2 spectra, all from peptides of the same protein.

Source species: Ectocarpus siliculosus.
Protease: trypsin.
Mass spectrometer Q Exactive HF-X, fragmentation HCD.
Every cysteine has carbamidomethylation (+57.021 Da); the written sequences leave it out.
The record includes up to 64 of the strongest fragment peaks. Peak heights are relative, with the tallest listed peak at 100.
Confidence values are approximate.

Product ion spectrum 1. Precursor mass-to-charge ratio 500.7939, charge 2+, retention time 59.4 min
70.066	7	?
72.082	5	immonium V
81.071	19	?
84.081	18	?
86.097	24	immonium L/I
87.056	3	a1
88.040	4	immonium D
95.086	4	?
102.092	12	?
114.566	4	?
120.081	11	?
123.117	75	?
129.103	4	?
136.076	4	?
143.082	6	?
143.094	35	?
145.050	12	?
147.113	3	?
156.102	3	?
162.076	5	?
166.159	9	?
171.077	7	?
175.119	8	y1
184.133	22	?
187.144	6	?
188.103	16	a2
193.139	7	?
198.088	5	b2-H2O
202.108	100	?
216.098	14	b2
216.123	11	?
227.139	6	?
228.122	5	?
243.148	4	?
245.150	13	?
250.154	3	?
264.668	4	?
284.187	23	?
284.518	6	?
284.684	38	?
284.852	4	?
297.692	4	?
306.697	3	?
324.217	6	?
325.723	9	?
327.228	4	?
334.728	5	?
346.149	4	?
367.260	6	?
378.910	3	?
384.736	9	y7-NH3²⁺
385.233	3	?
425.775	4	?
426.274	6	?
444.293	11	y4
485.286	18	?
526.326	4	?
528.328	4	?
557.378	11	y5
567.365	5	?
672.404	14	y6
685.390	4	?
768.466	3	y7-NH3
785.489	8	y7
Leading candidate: NTLDIGVLR, probability 99%

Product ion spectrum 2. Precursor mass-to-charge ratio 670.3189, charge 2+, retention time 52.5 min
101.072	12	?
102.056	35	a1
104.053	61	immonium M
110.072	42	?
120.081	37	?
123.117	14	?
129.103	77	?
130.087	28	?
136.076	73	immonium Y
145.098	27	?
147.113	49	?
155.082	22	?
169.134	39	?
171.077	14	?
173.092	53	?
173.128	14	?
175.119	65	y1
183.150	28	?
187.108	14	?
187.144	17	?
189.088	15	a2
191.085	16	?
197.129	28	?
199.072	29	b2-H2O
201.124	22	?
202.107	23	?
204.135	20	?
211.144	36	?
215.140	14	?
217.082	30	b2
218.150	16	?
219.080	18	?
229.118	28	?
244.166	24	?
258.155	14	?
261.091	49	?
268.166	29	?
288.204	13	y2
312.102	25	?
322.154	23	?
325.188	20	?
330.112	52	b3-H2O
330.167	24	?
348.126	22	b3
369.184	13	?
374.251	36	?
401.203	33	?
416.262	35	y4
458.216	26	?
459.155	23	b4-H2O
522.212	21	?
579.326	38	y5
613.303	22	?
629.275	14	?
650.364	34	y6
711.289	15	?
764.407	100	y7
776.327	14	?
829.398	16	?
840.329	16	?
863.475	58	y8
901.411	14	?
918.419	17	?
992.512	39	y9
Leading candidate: ESMEVNAYGALR, probability 99%

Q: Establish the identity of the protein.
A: Short-chain alcohol dehydrogenase-like protein (Esi_0018_0108, D7FNL5).

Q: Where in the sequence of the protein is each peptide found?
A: NTLDIGVLR (101-109), ESMEVNAYGALR (110-121).

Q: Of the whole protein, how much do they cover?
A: Sequence coverage is 9% (21 of 238 residues).